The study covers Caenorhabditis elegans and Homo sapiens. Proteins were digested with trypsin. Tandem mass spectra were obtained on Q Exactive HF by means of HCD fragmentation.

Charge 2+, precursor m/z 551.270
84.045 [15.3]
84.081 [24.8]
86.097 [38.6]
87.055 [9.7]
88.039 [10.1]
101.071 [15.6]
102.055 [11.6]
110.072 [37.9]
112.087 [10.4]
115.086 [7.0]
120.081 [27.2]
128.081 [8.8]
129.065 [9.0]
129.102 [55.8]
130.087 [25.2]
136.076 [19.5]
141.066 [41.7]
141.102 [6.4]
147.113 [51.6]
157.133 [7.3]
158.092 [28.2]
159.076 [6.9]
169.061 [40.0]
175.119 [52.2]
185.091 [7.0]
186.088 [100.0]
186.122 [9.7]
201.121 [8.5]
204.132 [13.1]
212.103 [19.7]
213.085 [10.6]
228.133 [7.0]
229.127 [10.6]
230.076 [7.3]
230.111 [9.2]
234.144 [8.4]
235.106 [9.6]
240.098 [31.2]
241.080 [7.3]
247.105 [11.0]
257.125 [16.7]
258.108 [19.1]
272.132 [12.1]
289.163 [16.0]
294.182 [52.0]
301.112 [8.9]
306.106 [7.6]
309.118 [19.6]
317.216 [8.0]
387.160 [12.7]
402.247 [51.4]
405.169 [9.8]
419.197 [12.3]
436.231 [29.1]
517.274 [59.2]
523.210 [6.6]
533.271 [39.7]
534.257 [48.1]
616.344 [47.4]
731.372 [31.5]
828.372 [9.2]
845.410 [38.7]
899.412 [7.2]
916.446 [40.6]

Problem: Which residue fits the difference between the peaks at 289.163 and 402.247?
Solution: The gap comes to 113.084. The residue that fits is leucine or isoleucine (L/I), residue mass 113.084.

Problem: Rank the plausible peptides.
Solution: ANANDVDLNR (prob. 99%)

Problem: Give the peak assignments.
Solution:
  175.12 y1 +R
  289.16 y2 +N
  402.25 y3 +L
  517.27 y4 +D
  616.34 y5 +V
  731.37 y6 +D
  845.41 y7 +N
  916.45 y8 +A
  186.09 b2 +AN
  257.13 b3 +A
  169.06 b2-17
  240.10 b3-17
  158.09 a2
  229.13 a3
  228.13 internal-LN
  230.08 internal-ND
  86.10 imm L/I
  87.06 imm N
  88.04 imm D
  112.09 imm R-17

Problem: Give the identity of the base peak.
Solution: The ion b2 gives the peak at m/z 186.088; it corresponds to the first 2 residues (AN), charge 1+.

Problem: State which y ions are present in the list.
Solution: y1, y2, y3, y4, y5, y6, y7 and y8.

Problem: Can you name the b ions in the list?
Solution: b2 and b3.

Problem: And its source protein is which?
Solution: Peptidase M14 carboxypeptidase A domain-containing protein (cpd-1, P91359, Caenorhabditis elegans), residues 201 to 210.